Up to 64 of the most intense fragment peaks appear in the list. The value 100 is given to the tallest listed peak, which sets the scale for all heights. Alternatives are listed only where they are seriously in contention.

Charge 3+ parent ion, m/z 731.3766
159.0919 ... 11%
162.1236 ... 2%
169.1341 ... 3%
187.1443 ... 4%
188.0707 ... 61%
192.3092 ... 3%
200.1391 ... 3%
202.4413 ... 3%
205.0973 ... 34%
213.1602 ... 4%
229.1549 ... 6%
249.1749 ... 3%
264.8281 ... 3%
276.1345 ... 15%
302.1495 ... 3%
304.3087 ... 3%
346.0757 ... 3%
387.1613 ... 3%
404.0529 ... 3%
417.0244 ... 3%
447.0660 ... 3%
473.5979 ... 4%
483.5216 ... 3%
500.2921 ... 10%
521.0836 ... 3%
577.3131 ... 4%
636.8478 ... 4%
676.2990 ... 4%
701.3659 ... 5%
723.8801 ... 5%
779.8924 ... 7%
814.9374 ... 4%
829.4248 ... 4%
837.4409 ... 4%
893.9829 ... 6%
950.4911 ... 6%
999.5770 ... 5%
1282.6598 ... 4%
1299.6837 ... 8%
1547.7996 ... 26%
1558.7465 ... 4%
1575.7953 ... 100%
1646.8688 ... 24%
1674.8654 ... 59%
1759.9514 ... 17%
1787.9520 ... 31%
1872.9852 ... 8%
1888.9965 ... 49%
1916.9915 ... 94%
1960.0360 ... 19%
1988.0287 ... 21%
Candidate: ITFPIRRDNGEFEVIEAW (prob. 90%)
Mods: none; Calculated monoisotopic mass: 2191.1062 Da; Precursor error: +0.8 ppm; Bond coverage: 8 of 17; Protein: Glutamate dehydrogenase (gdh-1, Q23621); Stretches of unproven order: I1-D8, N9-E11
Explained peaks:
y1	205.0973
y2	276.1345
b8	999.5770
b8++	500.2921
b11	1299.6837
b12++	723.8801
b13	1575.7953
b14	1674.8654
b15	1787.9520
b16	1916.9915
b17	1988.0287
b10-NH3++	577.3131
b11-NH3	1282.6598
b13-NH3++	779.8924
b14-NH3++	829.4248
b16-NH3++	950.4911
a2	187.1443
a13	1547.7996
a14	1646.8688
a15	1759.9514
a16	1888.9965
a17	1960.0360
VI internal	213.1602
imm W	159.0919

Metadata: Organism(s): Caenorhabditis elegans. Sample details: strain: syp-4::ha(ie29); gfp::cosa-1(meIs8); genotype: HA-tagged SYP-4, GFP-tagged COSA-1; material: meiotic nuclei from germline; time: young adult (48 hours after L1); medium: peptone-enriched nematode growth medium with E. coli OP50; treatment: bait: anti-HA antibody (SYP-4::HA); extract: anti-HA immunoprecipitation, in-gel digestion. The protease used was chymotrypsin.